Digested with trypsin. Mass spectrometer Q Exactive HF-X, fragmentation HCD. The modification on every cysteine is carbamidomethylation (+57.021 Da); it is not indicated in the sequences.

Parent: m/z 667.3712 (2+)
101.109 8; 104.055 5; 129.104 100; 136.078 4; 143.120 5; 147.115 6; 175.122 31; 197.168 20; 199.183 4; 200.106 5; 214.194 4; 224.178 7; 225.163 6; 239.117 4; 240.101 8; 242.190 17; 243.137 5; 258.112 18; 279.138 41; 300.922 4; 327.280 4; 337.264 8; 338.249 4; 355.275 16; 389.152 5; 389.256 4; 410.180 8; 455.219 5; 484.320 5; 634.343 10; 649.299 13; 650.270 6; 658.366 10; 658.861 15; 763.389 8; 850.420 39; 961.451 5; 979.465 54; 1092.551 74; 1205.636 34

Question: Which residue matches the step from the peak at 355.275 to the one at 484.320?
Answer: For a gap of 129.045, the match is glutamate (E), with residue mass 129.043.

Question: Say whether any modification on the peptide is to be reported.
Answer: No modification to report.

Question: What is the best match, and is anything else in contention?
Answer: KLIESENMTLR
Certainty: secure

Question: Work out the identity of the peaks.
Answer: {"101.109": "a1", "104.055": "imm(M)", "175.122": "y1", "214.194": "a2", "224.178": "b2-H2O", "225.163": "b2-NH3", "242.190": "b2", "243.137": "int IE", "327.280": "a3", "337.264": "b3-H2O", "338.249": "b3-NH3", "355.275": "b3", "389.256": "y3", "484.320": "b4", "634.343": "y5", "658.366": "parent-H2O++", "658.861": "parent-NH3++", "763.389": "y6", "850.420": "y7", "961.451": "y8-H2O", "979.465": "y8", "1092.551": "y9", "1205.636": "y10"}

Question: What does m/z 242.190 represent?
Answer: Peak m/z 242.190 -> b2: the first 2 residues (KL), charge 1+.